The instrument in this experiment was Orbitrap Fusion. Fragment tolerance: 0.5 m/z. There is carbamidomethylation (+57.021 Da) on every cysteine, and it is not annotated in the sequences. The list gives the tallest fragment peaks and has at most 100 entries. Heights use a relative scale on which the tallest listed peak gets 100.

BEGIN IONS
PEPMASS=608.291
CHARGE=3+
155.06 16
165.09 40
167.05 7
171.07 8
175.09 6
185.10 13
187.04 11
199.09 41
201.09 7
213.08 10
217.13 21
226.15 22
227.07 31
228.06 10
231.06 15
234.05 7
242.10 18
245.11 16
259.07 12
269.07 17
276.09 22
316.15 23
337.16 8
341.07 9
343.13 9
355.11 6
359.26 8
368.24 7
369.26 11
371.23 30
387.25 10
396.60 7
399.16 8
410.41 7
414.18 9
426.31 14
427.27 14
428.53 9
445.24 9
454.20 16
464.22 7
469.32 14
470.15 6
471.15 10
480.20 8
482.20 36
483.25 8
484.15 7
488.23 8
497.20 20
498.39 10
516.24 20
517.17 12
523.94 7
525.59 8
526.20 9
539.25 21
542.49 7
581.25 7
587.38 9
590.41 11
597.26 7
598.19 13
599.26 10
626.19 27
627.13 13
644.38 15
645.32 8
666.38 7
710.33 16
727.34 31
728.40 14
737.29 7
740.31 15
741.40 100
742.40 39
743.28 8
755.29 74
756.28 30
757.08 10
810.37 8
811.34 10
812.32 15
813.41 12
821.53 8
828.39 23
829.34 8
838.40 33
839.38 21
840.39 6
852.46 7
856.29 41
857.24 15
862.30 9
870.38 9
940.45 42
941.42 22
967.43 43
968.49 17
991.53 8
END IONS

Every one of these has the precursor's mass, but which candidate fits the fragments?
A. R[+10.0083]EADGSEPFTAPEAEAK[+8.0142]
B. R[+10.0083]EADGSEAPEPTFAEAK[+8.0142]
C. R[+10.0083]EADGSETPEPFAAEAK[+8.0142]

Answer: C

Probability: 99%
Annotation:
y1+: 155.06
y2+: 226.15
y3-H2O+: 337.16
y3+: 355.11
y7++: 371.23
y4+: 426.31
a4+: 454.20
b4-H2O+: 464.22
y5-NH3+: 480.20
b4+: 482.20
b4+ M+1: 483.25
y5+: 497.20
b5+: 539.25
b11-H2O++: 581.25
b11++ or y11-H2O++: 590.41
b6+: 626.19
b6+ M+1: 627.13
y6+: 644.38
y6+ M+1: 645.32
a7+: 727.34
b7-H2O+: 737.29
y7+: 741.40
y7+ M+1: 742.40
b7+: 755.29
b7+ M+1: 756.28
y8-H2O+: 852.46
b8+: 856.29
b8+ M+1: 857.24
y8+: 870.38
y9+: 967.43
y9+ M+1: 968.49